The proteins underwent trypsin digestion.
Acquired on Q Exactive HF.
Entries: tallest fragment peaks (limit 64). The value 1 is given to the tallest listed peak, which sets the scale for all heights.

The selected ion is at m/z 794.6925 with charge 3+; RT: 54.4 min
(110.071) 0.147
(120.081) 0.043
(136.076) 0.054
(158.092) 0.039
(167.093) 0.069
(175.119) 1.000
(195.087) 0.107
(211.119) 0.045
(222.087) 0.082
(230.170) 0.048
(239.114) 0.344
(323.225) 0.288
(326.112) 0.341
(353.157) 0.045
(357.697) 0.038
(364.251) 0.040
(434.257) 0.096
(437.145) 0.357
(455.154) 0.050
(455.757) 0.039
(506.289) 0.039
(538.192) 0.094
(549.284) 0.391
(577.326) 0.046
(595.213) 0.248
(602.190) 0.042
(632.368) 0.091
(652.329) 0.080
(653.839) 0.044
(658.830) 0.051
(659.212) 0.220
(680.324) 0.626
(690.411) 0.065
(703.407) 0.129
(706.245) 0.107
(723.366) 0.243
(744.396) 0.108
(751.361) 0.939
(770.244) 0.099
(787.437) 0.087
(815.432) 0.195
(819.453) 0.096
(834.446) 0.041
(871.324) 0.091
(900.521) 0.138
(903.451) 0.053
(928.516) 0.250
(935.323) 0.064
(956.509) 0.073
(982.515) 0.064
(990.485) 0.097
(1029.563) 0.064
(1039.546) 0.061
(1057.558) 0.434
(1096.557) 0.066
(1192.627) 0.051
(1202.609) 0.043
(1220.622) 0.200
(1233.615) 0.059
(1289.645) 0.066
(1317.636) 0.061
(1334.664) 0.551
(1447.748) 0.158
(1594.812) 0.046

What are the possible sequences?
* [+304.2071]-THNSALEYNIFEGM[+15.9949]EC[+47.9847]R | 90%

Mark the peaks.
175.119 -> y1+, 1334.664 -> b9+, 1057.558 -> b7+, 437.145 -> y3-H2O+, 326.112 -> y2+, 928.516 -> b6+, 595.213 -> y5-CH4SO+, 659.212 -> y5+, 1220.622 -> b8+, 815.432 -> b5+, 1447.748 -> b10+, 110.071 -> Imm-H, 900.521 -> a6+, 744.396 -> b4+, 770.244 -> y6-H2O+, 538.192 -> y4-CH4SO+, 871.324 -> y7-CH4SO+, 787.437 -> a5+, 1029.563 -> a7+, 935.323 -> y7+, 1317.636 -> b9-NH3+, 1039.546 -> b7-H2O+, 136.076 -> Imm-Y, 658.830 -> b9-H2O++, 1192.627 -> a8+, 455.154 -> y3+, 1594.812 -> b11+, 120.081 -> Imm-F, 1202.609 -> b8-H2O+, 602.190 -> y4+, 455.757 -> b6-H2O++, 158.092 -> y1-NH3+

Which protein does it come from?
Dihydropyrimidinase-related protein 2 (Dpysl2, P47942), residues 424 to 440.

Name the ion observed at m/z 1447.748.
Assignment for m/z 1447.748: b10+, i.e. the first 10 residues (THNSALEYNI), charge 1+.

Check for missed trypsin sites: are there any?
There are none.

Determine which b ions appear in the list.
b4, b5, b6, b7, b8, b9, b10 and b11.